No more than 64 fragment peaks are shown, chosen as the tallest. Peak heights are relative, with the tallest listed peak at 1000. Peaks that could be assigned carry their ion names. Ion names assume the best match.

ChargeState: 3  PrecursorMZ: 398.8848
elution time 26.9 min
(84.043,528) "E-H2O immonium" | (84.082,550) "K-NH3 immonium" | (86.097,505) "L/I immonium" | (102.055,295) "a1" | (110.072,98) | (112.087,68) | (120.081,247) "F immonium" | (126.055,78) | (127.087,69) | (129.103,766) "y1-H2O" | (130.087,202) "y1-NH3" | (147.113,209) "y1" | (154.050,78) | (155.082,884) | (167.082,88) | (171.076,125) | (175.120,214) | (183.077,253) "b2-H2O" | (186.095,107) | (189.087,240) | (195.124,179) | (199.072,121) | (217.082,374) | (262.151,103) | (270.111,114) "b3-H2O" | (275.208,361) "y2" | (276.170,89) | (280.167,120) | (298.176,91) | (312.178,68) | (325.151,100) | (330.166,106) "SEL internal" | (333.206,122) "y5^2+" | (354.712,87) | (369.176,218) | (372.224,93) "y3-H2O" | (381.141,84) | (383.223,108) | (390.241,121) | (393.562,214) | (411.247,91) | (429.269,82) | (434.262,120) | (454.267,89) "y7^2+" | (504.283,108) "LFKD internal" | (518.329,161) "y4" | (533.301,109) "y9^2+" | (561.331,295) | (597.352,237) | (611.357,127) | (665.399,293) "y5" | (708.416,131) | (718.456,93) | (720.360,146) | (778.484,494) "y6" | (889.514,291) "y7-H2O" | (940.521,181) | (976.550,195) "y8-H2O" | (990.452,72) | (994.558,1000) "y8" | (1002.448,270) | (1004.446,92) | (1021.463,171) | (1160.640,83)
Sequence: EASELFKDKK [99%]
Formula: C53H87N13O18 | Monoisotopic mass: 1193.6292 Da | Error: +2.8 ppm | Protein match: Unconventional myosin-Ib (MYO1B, O43795) | Location: 943-952 | Taxon: Homo sapiens | Order taken from the database: K7-D8

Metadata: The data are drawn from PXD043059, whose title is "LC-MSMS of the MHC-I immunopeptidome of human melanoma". Biological source: Homo sapiens. Conditions of this sample: extract: MHC class I immunoprecipitated peptides. Was there a digestion step? No, the peptides were measured without protease treatment. What were the spectra measured on? orbitrap.